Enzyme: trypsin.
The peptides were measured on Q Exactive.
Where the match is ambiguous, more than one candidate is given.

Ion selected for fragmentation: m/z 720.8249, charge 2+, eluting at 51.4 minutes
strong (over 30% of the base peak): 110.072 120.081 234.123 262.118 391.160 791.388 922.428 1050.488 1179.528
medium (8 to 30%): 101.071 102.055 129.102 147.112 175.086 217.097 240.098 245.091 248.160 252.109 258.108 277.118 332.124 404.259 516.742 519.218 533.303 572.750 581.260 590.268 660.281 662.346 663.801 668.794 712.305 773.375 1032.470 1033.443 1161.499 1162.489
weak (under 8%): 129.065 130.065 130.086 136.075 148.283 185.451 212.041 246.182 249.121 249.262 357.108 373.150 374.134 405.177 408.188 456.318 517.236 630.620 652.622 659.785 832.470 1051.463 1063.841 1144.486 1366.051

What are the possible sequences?
* NFEQMEEERTK, probability 99%

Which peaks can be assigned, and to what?
Imm-Q: 101.071
Imm-E: 102.055
Imm-F: 120.081
y1-H2O: 129.102
y1-NH3: 130.086
y1: 147.112
a2: 234.123
EQ-H2O internal: 240.098
b2-NH3: 245.091
y2: 248.160
FE-CO internal: 249.121
EQ internal: 258.108
b2: 262.118
FE internal: 277.118
b3-H2O: 373.150
b3-NH3: 374.134
b3: 391.160
y3: 404.259
FEQ internal: 405.177
y8-H2O++: 516.742
y8-NH3++: 517.236
b4: 519.218
y4: 533.303
y9-H2O++: 581.260
y9++: 590.268
y5: 662.346
y10++: 663.801
precursor-NH3++: 712.305
y6-H2O: 773.375
y6: 791.388
y7: 922.428
y8-H2O: 1032.470
y8: 1050.488
y9: 1179.528